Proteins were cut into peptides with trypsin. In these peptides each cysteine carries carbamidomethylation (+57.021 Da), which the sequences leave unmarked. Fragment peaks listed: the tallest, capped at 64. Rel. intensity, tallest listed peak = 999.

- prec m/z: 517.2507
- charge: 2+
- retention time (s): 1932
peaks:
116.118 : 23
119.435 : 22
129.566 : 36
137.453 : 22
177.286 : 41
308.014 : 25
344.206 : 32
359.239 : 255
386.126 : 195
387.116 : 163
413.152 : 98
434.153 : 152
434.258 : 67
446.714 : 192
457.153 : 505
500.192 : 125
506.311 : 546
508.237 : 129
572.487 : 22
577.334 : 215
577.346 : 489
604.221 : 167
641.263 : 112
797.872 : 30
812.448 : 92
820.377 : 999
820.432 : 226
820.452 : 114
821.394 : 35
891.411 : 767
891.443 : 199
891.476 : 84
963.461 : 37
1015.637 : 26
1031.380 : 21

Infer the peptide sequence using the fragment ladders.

Precursor record: m/z 517.2507 | charge 2+ | neutral mass 1032.487 Da.

From the C-terminus, the y series, with water plus one proton (19.018) as its origin:
y? 359.239: +340.221 = a gap of unknown composition
y? 506.311: +147.072 = F
y? 577.346: +71.035 = A
y? 820.377: +243.031 = Y(+79.97)
y? 891.411: +71.034 = A
From: last y ion; to: whole peptide (MH+); difference: 142.08 = perhaps A + A

Reading, N- to C-terminus: {142.08}AY[Phospho]AF{340.221} (unresolved stretches are given as masses).

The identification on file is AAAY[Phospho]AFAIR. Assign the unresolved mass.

142.08 Da is AA, whose residues add up to 142.074.
340.221 Da is AIR, whose residues add up to 340.222.
Its calculated mass is 1032.479 Da, and the precursor gives 1032.487.

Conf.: 0.99
Interpreted peaks: 359.239 y(3) | 457.153 b(4) | 506.311 y(4) | 508.237 p-H2O 2+ | 577.346 y(5) | 820.377 y(6) | 891.411 y(7)